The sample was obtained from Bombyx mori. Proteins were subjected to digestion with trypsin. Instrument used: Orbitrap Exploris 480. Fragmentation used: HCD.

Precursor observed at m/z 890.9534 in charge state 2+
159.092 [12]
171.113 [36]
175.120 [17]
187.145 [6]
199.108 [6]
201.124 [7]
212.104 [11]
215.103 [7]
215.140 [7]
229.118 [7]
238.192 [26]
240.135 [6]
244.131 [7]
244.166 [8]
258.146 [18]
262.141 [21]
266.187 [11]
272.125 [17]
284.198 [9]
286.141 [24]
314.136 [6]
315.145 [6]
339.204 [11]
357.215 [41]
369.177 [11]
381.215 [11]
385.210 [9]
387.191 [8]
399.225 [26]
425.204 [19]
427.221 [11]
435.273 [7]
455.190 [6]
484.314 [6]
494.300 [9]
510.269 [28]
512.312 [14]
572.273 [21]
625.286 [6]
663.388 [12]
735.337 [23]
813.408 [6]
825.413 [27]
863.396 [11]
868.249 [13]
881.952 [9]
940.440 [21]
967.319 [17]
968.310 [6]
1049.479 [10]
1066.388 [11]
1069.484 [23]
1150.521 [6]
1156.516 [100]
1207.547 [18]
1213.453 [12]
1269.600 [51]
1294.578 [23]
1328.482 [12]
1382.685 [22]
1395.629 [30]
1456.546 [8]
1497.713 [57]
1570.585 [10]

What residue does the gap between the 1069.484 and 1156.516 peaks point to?
The observed gap, 87.032, agrees with the residue mass of serine (S), 87.032.

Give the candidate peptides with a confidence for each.
1. [Acetyl]-IKDLLSEDSLDSFTR: 0.85

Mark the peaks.
y1 175.12; y4 510.27; y7 825.41; y8 940.44; y9 1069.48; y10 1156.52; y11 1269.60; y12 1382.69; y13 1497.71; y14++ 813.41; b2 284.20; b3 399.23; b4 512.31; b2-H2O 266.19; b3-H2O 381.22; b4-H2O 494.30; a4 484.31; p-H2O++ 881.95; internal LS 201.12; internal DL 229.12; internal KD 244.13; internal KDL 357.22

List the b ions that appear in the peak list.
b2, b3 and b4.

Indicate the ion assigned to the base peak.
The identity of the m/z 1156.516 peak is y10: the last 10 residues (SEDSLDSFTR), charge 1+.